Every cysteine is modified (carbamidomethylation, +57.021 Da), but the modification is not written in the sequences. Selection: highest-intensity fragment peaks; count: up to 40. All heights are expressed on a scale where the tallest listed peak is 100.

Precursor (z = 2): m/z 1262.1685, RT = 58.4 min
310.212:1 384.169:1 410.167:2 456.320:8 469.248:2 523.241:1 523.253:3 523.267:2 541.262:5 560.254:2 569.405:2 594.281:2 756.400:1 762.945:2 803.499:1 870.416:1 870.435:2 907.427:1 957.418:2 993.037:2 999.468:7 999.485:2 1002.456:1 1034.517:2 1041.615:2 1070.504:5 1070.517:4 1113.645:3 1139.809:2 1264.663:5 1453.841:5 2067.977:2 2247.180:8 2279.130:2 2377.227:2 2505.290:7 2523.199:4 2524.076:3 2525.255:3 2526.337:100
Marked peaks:
PIV internal 310.212
y4 456.320
b4-H2O 523.253
b4 541.262
y5 569.405
y14^2 762.945
y7 803.499
b7 870.416
b8 999.468
b18^2 1034.517
y9 1041.615
b9 1070.504
y13 1453.841
b18 2067.977
y20 2247.180
b21 2377.227
Assignment: IYYTLTDEAPMLATHSFLPIVK, 0.90
Formula: C119H183N25O33S
Mass error: +3.7 ppm
Bonds covered: 10 of 21
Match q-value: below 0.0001

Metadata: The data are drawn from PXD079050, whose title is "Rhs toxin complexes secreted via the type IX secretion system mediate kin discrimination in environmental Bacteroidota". The sample was sourced from Chryseobacterium nematophagum. Overnight culture supernatants were filtered and proteins precipitated with TCA, then digested with trypsin by FASP. Peptides were run by nanoLC on a C18 Aurora column coupled to a timsTOF HT in DDA-PASEF mode. Sample conditions: material: culture supernatant (secreted proteins); time: overnight culture; extract: TCA precipitation. The sample was digested using trypsin. Acquisition was done on timsTOF HT.